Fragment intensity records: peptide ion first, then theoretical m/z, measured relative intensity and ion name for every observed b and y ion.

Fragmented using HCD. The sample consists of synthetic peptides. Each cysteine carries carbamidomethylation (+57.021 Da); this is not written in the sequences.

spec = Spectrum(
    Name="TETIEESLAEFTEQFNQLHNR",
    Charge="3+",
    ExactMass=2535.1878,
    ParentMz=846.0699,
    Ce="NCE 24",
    masses=[175.119,231.098,289.162,332.145,426.221,445.229,528.770,539.305,574.272,643.815,667.363,703.314,717.350,781.406,781.871,790.346,817.390,873.932,917.448,928.475,974.468,981.969,1046.490,1056.533,1103.032,1153.556,1185.576,1218.077,1286.624,1433.692,1562.735,1633.772],
    heights=[4,55,7,34,10,6,1,5,5,4,2,2,6,5,12,1,36,18,41,4,3,48,100,4,37,77,4,1,4,3,1,1],
    label=["y1","b2","y2","b3","y3","b4","y8^2+","y4","b5","y10^2+","y5","b6","y11^2+","y6","y12^2+","b7","y13^2+","y14^2+","y15^2+","y7","b9","y16^2+","y17^2+","y8","y18^2+","y19^2+","y9","y20^2+","y10","y11","y12","y13"]
)

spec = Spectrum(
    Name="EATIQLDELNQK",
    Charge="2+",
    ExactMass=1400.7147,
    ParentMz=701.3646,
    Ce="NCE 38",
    masses=[147.113,201.087,275.171,302.135,389.214,415.219,502.298,543.277,631.341,746.368,859.452,987.511,1100.595,1201.642],
    heights=[18,79,45,68,100,4,52,2,42,57,62,31,10,3],
    label=["y1","b2","y2","b3","y3","b4","y4","b5","y5","y6","y7","y8","y9","y10"]
)

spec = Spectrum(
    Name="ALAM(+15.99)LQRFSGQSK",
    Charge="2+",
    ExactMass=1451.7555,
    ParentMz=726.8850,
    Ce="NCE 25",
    masses=[147.113,185.128,234.145,256.166,403.201,419.225,599.306,634.824,653.325,653.832,691.366,800.445,937.485,947.513,1034.545,1050.569,1219.625],
    heights=[43,15,67,21,13,18,17,100,20,18,23,12,16,22,20,14,63],
    label=["y1","b2","y2","b3","b4","y4","y10^2+","y11^2+","y6","b12^2+","y12^2+","b7","y8","b8","b9","y9","b11"]
)

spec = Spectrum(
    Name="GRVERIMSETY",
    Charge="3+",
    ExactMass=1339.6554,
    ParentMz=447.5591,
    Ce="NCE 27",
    masses=[182.081,214.130,283.129,299.675,421.737,442.241,465.253,529.774,580.298],
    heights=[62,1,8,1,7,2,12,100,91],
    label=["y1","b2","y2","b5^2+","b7^2+","b4","b8^2+","b9^2+","b10^2+"]
)

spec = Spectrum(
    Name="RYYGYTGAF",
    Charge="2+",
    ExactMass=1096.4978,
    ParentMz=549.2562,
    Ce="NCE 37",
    masses=[166.086,237.123,270.632,294.145,320.172,402.687,483.235,540.257,703.320,804.367,861.389,932.426],
    heights=[100,13,1,1,3,1,6,42,21,8,76,19],
    label=["y1","y2","b4^2+","y3","b2","b6^2+","b3","b4","b5","b6","b7","b8"]
)

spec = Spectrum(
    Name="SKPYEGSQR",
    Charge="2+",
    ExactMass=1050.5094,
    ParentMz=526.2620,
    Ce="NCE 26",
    masses=[175.119,216.134,418.698,447.231,482.746,576.274,605.293,739.337,836.390],
    heights=[1,32,57,4,2,5,1,6,100],
    label=["y1","b2","y7^2+","y4","y8^2+","y5","b5","y6","y7"]
)

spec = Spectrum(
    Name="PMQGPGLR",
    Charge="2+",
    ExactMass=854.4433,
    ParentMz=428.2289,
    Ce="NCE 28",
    masses=[175.119,229.101,314.182,357.159,379.703,442.277,499.299,627.357,758.398],
    heights=[18,38,4,19,4,17,61,100,63],
    label=["y1","b2","y6^2+","b3","y7^2+","y4","y5","y6","y7"]
)

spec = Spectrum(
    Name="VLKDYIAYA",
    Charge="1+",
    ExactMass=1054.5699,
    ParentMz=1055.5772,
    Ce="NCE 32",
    masses=[213.160,341.255,456.282,619.345,732.429,803.466,966.529],
    heights=[14,17,94,100,35,45,23],
    label=["b2","b3","b4","b5","b6","b7","b8"]
)

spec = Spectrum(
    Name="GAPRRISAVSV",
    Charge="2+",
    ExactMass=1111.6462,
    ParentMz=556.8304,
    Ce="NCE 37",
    masses=[118.086,129.066,205.118,269.664,369.722,382.220,405.241,454.775,492.801,498.291,731.441,738.437],
    heights=[24,20,100,23,17,7,27,36,21,36,12,8],
    label=["y1","b2","y2","b5^2+","b7^2+","b4","b8^2+","b9^2+","y9^2+","b10^2+","y7","b7"]
)

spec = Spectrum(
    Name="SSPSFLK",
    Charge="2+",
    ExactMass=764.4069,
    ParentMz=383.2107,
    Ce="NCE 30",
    masses=[147.113,175.071,260.197,296.179,407.265,494.297,591.350,678.382],
    heights=[28,41,13,95,16,41,100,5],
    label=["y1","b2","y2","y5^2+","y3","y4","y5","y6"]
)

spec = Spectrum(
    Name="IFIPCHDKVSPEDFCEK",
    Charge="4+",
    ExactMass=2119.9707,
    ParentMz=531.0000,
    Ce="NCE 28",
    masses=[147.113,261.160,276.155,292.131,374.244,436.186,462.692,497.558,506.208,550.901,583.252,583.254,599.308,619.790,620.947,669.969,677.303,698.281,745.833,769.869,825.848,827.324,874.374,924.377,1011.409,1110.477,1238.572],
    heights=[2,26,1,1,2,5,16,1,5,3,100,100,1,1,35,9,2,11,8,1,8,4,54,11,7,1,1],
    label=["y1","b2","y2","y4^2+","b3","y3","y7^2+","y12^3+","y8^2+","y13^3+","y14^3+","y4","b10^2+","y10^2+","y15^3+","y16^3+","y11^2+","y5","y12^2+","b13^2+","y13^2+","y6","y14^2+","y7","y8","y9","y10"]
)

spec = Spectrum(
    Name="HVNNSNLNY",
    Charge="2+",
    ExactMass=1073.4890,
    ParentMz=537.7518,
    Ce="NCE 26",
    masses=[182.081,237.135,276.630,296.124,333.651,351.178,390.193,409.208,447.215,465.220,552.253,666.295,779.379,893.422],
    heights=[55,8,8,39,12,6,24,3,5,18,15,100,82,52],
    label=["y1","b2","b5^2+","y2","b6^2+","b3","b7^2+","y3","b8^2+","b4","b5","b6","b7","b8"]
)

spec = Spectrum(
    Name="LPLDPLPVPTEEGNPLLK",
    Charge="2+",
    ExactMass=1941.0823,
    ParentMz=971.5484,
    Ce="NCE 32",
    masses=[147.113,211.144,260.197,324.228,373.281,439.255,470.334,536.308,549.295,584.377,641.398,647.356,649.392,703.898,752.424,770.441,809.938,845.513,899.483,915.006,1000.531,1097.584,1172.656,1196.652,1293.705,1358.720,1406.789,1472.763,1503.842,1618.869,1731.953],
    heights=[6,54,13,19,2,90,30,32,22,3,11,9,37,2,7,7,3,21,4,7,4,74,3,6,100,5,5,10,42,4,3],
    label=["y1","b2","y2","b3","y3","b4","y4","b5","y10^2+","y5","y6","y12^2+","b6","y13^2+","y14^2+","y7","y15^2+","b8","y8","y17^2+","y9","y10","b11","y11","y12","b13","y13","b14","y14","y15","y16"]
)

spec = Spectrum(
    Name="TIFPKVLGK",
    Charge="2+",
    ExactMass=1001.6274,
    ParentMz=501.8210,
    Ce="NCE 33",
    masses=[147.113,204.134,215.139,272.694,317.218,321.221,362.207,394.755,416.287,451.297,544.382,641.434,686.424,788.503,799.508,901.587],
    heights=[11,12,71,2,14,24,4,64,18,2,16,100,2,91,1,2],
    label=["y1","y2","b2","y5^2+","y3","y6^2+","b3","y7^2+","y4","y8^2+","y5","y6","b6","y7","b7","y8"]
)